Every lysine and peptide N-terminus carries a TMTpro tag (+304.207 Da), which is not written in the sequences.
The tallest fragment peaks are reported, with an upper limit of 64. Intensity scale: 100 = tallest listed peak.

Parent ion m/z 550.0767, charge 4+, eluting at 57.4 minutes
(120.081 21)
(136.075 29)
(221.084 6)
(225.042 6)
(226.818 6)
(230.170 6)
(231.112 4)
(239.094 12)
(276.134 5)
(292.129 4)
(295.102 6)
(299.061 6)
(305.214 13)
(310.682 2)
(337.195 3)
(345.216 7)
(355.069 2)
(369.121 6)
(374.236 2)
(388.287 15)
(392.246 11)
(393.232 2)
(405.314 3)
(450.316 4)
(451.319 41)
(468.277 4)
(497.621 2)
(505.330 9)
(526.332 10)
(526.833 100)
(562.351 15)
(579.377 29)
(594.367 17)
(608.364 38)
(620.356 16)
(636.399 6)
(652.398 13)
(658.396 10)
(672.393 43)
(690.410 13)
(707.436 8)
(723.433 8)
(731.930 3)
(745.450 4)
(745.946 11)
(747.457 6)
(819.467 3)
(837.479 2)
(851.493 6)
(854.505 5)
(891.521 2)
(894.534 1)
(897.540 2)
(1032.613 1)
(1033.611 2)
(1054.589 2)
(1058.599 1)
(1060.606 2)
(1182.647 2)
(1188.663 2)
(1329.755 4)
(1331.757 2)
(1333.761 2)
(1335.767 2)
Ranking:
#1 SIDKYQFQQK | 0.99
Modified residues: only the fixed ones
Formula: C82[13C]21H164N18[15N]6O27
Monoisotopic mass: 2196.2724 Da
Error: +2.4 ppm
Explained intensity: 64%
Backbone bonds with an ion: 9 of 9
Measured neutral mass: 2196.278 Da
Fragment assignments:
(120.081 21) "F immonium"
(136.075 29) "Y immonium"
(221.084 6) "n/a"
(225.042 6) "n/a"
(226.818 6) "n/a"
(230.170 6) "n/a"
(231.112 4) "n/a"
(239.094 12) "n/a"
(276.134 5) "internal QF"
(292.129 4) "internal YQ"
(295.102 6) "n/a"
(299.061 6) "n/a"
(305.214 13) "intact tag"
(310.682 2) "n/a"
(337.195 3) "n/a"
(345.216 7) "n/a"
(355.069 2) "n/a"
(369.121 6) "n/a"
(374.236 2) "n/a"
(388.287 15) "n/a"
(392.246 11) "b1"
(393.232 2) "n/a"
(405.314 3) "n/a"
(450.316 4) "n/a"
(451.319 41) "y1"
(468.277 4) "n/a"
(497.621 2) "n/a"
(505.330 9) "b2"
(526.332 10) "n/a"
(526.833 100) "b4^2+"
(562.351 15) "y2-17"
(579.377 29) "y2"
(594.367 17) "n/a"
(608.364 38) "b5^2+"
(620.356 16) "b3"
(636.399 6) "n/a"
(652.398 13) "n/a"
(658.396 10) "n/a"
(672.393 43) "b6^2+"
(690.410 13) "y3-17"
(707.436 8) "y3"
(723.433 8) "n/a"
(731.930 3) "n/a"
(745.450 4) "n/a"
(745.946 11) "n/a"
(747.457 6) "n/a"
(819.467 3) "n/a"
(837.479 2) "y4-17"
(851.493 6) "n/a"
(854.505 5) "y4"
(891.521 2) "n/a"
(894.534 1) "n/a"
(897.540 2) "n/a"
(1032.613 1) "n/a"
(1033.611 2) "n/a"
(1054.589 2) "n/a"
(1058.599 1) "n/a"
(1060.606 2) "n/a"
(1182.647 2) "n/a"
(1188.663 2) "n/a"
(1329.755 4) "n/a"
(1331.757 2) "n/a"
(1333.761 2) "n/a"
(1335.767 2) "n/a"

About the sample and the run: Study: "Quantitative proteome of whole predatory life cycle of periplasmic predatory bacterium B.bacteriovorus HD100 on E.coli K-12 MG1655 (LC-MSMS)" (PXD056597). The sample is from Bdellovibrio bacteriovorus HD100. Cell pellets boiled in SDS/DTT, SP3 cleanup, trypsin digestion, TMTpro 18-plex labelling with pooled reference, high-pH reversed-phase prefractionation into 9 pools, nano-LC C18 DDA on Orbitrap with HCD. The sample: strain: HD100 and K-12 MG1655; material: cell pellet; genotype: wild type; medium: Ca/HEPES buffer. Digestion enzyme: trypsin. Source instrument: Orbitrap Fusion Lumos.